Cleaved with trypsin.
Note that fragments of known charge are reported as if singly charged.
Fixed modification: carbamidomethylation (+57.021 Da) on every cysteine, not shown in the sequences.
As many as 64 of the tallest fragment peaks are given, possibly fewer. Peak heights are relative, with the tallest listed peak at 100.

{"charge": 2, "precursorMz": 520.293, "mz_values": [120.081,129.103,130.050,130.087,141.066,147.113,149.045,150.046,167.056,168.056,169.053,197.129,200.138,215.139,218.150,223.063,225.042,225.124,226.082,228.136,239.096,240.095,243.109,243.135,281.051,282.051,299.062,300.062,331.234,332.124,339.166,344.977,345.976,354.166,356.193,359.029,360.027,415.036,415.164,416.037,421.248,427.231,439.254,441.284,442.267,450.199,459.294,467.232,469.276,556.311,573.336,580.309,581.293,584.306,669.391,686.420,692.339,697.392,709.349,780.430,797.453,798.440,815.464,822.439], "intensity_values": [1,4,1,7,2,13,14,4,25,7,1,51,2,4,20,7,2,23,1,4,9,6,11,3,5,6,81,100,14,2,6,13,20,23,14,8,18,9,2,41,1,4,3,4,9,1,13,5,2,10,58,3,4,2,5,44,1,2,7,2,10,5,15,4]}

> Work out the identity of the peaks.
147.113 [y1 +K] | 218.150 [y2 +A] | 331.234 [y3 +L] | 459.294 [y4 +Q] | 573.336 [y5 +N] | 686.420 [y6 +L] | 815.464 [y7 +E] | 225.124 [b2 +[-17.0265]-QL] | 354.166 [b3 +E] | 581.293 [b5 +LN] | 709.349 [b6 +Q] | 822.439 [b7 +L] | 129.103 [y1-H2O] | 130.087 [y1-NH3] | 200.138 [y2-H2O] | 441.284 [y4-H2O] | 442.267 [y4-NH3] | 556.311 [y5-NH3] | 669.391 [y6-NH3] | 797.453 [y7-H2O] | 798.440 [y7-NH3] | 197.129 [a2] | 215.139 [internal LE-CO] | 228.136 [internal LN] | 243.109 [internal NQ] | 243.135 [internal LE] | 356.193 [internal LNQ] | 427.231 [internal NQLA] | 469.276 [internal LNQL]

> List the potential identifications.
[-17.0265]-QLELNQLAK
Probability correct: 99%

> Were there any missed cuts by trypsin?
None present.

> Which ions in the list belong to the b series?
b2, b3, b5, b6 and b7.